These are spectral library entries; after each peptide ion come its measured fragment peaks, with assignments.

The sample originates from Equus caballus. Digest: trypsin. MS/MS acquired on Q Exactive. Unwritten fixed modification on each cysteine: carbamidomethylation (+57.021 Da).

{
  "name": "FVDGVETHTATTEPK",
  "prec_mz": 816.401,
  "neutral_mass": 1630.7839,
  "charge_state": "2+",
  "x": [101.072, 101.108, 110.072, 120.081, 129.103, 130.087, 147.113, 219.150, 226.155, 228.135, 239.114, 244.129, 244.166, 247.145, 272.125, 311.172, 329.182, 355.198, 419.193, 448.831, 641.290, 646.340, 740.324, 747.388, 884.450, 985.495, 1114.535, 1385.656],
  "RelativeIntensity": [140, 50, 96, 999, 279, 72, 196, 597, 143, 54, 99, 31, 720, 103, 129, 31, 66, 93, 80, 61, 60, 82, 49, 62, 65, 71, 72, 100],
  "ion": ["", "imm. K", "imm. H", "imm. F", "y1-H2O", "y1-NH3", "y1", "a2", "y2-H2O", "", "TH internal", "", "y2", "b2", "VDG internal", "", "", "y3-H2O", "b4", "", "", "y6", "", "y7", "y8", "y9", "y10", "y13"]
}
Probability correct: 99%

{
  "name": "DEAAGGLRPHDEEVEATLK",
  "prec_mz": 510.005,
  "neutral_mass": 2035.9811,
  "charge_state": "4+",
  "x": [101.072, 102.056, 110.061, 110.072, 115.087, 120.082, 129.103, 130.087, 139.051, 143.082, 147.113, 154.050, 155.082, 157.061, 172.061, 173.093, 181.061, 182.046, 183.077, 185.056, 187.145, 199.072, 200.056, 201.088, 217.083, 229.119, 245.078, 260.198, 281.078, 284.125, 295.681, 302.136, 331.200, 361.245, 367.192, 374.121, 384.237, 402.710, 431.713, 432.283, 455.274, 467.232, 467.728, 496.234, 517.758, 531.752, 543.316, 545.770, 561.326, 567.271, 581.286, 610.291, 618.350, 622.787, 645.809, 660.396, 681.326, 687.327, 733.377, 797.418, 804.415, 825.928, 991.463, 1062.499],
  "RelativeIntensity": [46, 475, 44, 61, 495, 43, 355, 354, 48, 203, 413, 65, 84, 114, 123, 71, 570, 58, 75, 70, 51, 245, 48, 69, 999, 51, 422, 175, 60, 70, 59, 43, 95, 117, 86, 50, 63, 135, 71, 113, 51, 80, 42, 139, 51, 176, 42, 84, 111, 101, 58, 112, 48, 51, 123, 49, 89, 60, 95, 43, 53, 151, 54, 46],
  "ion": ["", "imm. E", "", "imm. H", "", "", "y1-H2O", "y1-NH3", "", "", "y1", "", "", "", "", "", "", "", "", "", "", "", "", "", "a2", "", "b2", "y2", "", "EAT-H2O internal", "", "EAT internal", "", "y3", "", "DEE internal", "GGLR internal", "", "", "y4", "", "", "", "", "", "", "y5-H2O", "", "y5", "", "", "", "", "", "", "y6", "", "", "", "y14++", "", "y15++", "", ""]
}
Probability correct: 99%